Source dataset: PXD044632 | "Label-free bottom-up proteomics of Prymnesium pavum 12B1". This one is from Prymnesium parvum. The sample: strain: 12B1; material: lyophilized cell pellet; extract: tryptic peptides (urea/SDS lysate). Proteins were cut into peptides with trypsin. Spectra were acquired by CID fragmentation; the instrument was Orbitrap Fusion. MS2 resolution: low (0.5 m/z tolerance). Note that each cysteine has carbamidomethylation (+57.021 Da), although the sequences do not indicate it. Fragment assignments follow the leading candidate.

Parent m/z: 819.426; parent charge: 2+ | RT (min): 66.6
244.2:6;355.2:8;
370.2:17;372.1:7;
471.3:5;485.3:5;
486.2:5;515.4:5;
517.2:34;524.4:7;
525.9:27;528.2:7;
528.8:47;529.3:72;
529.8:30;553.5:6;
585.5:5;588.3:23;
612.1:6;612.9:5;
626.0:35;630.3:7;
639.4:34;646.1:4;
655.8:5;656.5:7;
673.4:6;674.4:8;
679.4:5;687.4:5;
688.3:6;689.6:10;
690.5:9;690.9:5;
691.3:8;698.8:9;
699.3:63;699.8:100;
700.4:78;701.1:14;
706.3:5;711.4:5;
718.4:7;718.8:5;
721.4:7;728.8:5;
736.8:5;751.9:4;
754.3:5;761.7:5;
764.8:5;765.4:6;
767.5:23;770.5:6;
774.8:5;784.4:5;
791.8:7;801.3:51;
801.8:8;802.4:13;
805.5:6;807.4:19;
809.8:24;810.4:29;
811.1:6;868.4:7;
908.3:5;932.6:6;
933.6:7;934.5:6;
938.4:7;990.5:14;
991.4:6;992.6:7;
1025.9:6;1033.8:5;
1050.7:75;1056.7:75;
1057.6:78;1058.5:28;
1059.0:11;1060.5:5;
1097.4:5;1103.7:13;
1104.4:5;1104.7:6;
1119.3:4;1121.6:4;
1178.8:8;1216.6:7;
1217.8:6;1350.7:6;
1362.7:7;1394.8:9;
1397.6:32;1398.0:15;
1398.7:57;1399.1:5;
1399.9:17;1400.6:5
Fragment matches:
m/z 244.2: y2
m/z 471.3: y4
m/z 639.4: y6
m/z 767.5: y7
m/z 1050.7: y10
m/z 525.9: y10 2+
m/z 1397.6: y13
m/z 699.8: y13 2+
m/z 370.2: b3
m/z 517.2: b4
m/z 588.3: b5
m/z 1394.8: b13
m/z 355.2: y3-NH3
m/z 524.4: y5-H2O
m/z 1103.7: y11-H2O
m/z 754.3: b7-H2O
m/z 810.4: parent-H2O 2+
Assignment: (-17.03)-QEEFAPSVKPAVQPK, near certain, 99%
Modified residues: cyclisation to pyroglutamate on the N-terminus
Chemical formula: C75H116N18O23
Share of listed intensity explained: 28%
Backbone bonds with an ion: 8 of 14
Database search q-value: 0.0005
Species: Prymnesium parvum
Order not shown by the fragments: Q1-E2, P6-V8, P10-A11, V12-Q13, P14-K15